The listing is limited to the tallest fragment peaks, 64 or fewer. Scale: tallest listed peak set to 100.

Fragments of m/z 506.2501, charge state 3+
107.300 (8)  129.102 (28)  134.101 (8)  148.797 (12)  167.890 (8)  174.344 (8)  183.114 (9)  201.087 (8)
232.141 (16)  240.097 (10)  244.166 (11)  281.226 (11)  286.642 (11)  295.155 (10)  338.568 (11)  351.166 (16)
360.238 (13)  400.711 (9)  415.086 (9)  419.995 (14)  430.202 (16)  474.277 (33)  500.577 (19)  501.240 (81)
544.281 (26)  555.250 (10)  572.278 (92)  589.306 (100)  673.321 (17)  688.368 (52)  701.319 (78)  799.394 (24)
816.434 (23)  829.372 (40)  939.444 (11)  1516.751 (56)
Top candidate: RESGAAEQVDNKGR [very likely, 90%]
PTMs: none | Calculated mass: 1515.7390 Da | Precursor mass error: -6.9 ppm | Cleavages seen: 9 of 13 | Observed mass: 1515.728 Da
Labelled peaks: y(2) (232.14); y(3) (360.24); y(4) (474.28); y(5) (589.31); y(5)^2 (295.16); y(6) (688.37); y(7) (816.43); y(10)^2 (544.28); b(4) (430.20); b(5) (501.24); b(6) (572.28); b(6)^2 (286.64); b(7) (701.32); b(7)^2 (351.17); b(8) (829.37); y(7)-NH3 (799.39); b(6)-NH3 (555.25); a(7) (673.32); prec-NH3^3 (500.58); prec (1516.75); int. AE (201.09)

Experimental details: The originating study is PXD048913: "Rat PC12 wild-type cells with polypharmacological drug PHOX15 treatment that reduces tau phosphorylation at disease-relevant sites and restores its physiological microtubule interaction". The sample analysed here came from Rattus norvegicus. The proteins had been digested by trypsin. MS/MS acquired on Q Exactive.